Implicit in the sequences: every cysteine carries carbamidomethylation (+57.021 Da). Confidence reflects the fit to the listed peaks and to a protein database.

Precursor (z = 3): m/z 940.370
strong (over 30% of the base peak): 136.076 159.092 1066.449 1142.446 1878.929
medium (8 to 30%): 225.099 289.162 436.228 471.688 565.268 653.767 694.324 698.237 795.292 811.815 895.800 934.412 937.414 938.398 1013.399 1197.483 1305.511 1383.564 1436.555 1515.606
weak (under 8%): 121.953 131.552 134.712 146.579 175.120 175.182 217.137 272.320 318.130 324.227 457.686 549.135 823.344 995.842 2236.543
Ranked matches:
  SHEDDNPFAEYMWMENEEEFNR, probability 99%
Modifications: none; Monoisotopic mass: 2818.0912 Da; Intensity explained: 68%; Backbone bonds with an ion: 17 of 21; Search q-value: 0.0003; Organism: Homo sapiens; Measured neutral mass: 2818.088 Da; Order not fixed by the main ion series: S1-H2, E3-N6
Ion assignments: 136.076 immonium Y; 159.092 immonium W; 175.120 y(1); 225.099 b(2); 289.162 y(2); 318.130 internal MW; 436.228 y(3); 471.688 b(8) 2+; 565.268 y(4); 694.324 y(5); 698.237 b(6); 795.292 b(7); 811.815 b(13) 2+; 823.344 y(6); 937.414 y(7); 1013.399 b(9); 1066.449 y(8); 1142.446 b(10); 1197.483 y(9); 1305.511 b(11); 1383.564 y(10); 1436.555 b(12)

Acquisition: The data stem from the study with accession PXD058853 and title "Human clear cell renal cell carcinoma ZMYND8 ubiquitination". The sample was prepared from Homo sapiens. Recorded for this sample: strain: HEK293T; material: cell lysate immunoprecipitate; genotype: overexpression of tagged ZMYND8, ubiquitin and SPOP. Proteins were digested with trypsin. Source instrument: LTQ Orbitrap Elite. The software merged each recognised isotope cluster into one peak at charge 1.